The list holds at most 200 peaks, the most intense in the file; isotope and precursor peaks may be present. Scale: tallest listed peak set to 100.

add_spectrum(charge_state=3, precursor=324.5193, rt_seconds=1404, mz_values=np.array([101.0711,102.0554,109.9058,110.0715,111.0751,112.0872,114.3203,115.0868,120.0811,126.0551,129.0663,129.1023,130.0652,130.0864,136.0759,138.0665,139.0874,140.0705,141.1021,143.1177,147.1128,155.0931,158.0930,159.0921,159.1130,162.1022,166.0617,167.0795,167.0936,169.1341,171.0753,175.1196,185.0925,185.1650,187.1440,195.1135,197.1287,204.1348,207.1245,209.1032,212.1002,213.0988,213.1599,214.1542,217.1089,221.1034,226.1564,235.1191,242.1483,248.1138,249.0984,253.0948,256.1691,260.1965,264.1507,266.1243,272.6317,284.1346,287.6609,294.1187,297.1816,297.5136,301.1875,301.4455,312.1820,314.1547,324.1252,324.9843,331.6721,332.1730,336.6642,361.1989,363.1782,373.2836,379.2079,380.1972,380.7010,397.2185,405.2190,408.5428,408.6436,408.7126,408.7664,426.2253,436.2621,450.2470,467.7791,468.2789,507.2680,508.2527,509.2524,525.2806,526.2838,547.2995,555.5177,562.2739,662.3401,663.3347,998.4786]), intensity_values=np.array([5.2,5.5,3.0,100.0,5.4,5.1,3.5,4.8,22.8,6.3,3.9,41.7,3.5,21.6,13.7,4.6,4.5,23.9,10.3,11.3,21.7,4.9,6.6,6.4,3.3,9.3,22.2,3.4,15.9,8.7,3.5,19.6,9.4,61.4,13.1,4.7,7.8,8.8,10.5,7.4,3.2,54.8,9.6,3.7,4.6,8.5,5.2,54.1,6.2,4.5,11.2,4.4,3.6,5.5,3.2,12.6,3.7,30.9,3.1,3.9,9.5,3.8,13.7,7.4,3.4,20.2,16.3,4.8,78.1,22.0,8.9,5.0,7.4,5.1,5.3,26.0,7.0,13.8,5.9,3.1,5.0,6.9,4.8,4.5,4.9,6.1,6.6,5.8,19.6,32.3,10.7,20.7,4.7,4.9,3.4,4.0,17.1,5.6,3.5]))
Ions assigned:
ion	m/z
Imm-Q	101.0711
Imm-H	110.0715
Imm-H M+1	111.0751
a2+	185.1650
y1+	213.0988
b2+	213.1599
y2-H2O+	266.1243
y2+	284.1346
y5++	331.6721
y5++ M+1	332.1730
int. PHQ	363.1782
y3-H2O+	379.2079
y6++	380.1972
y6++ M+1	380.7010
y3+	397.2185
int. HQLA	450.2470
y4-H2O+	507.2680
y4-NH3+	508.2527
y4-NH3+ M+1	509.2524
y4+	525.2806
y4+ M+1	526.2838
int. PHQLA	547.2995
y5+	662.3401
Call: LVPHQLAH(+57.02)
Match confidence: probable, 90%
Modifications: carbamidomethylation on H8
Molecular formula: C44H70N14O11
Bond coverage: 6 of 7
Protein match: Cytochrome c oxidase subunit 5B, mitochondrial (ANKRD23, A0A3Q2HIK9)
Species: Equus caballus
Residues the ladder does not order: L1-V2

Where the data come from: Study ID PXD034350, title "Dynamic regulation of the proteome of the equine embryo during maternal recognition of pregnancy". organism=Equus caballus. Conditions of this sample: material: embryo (conceptus). Digestion: trypsin. Measured on Q Exactive HF (HCD).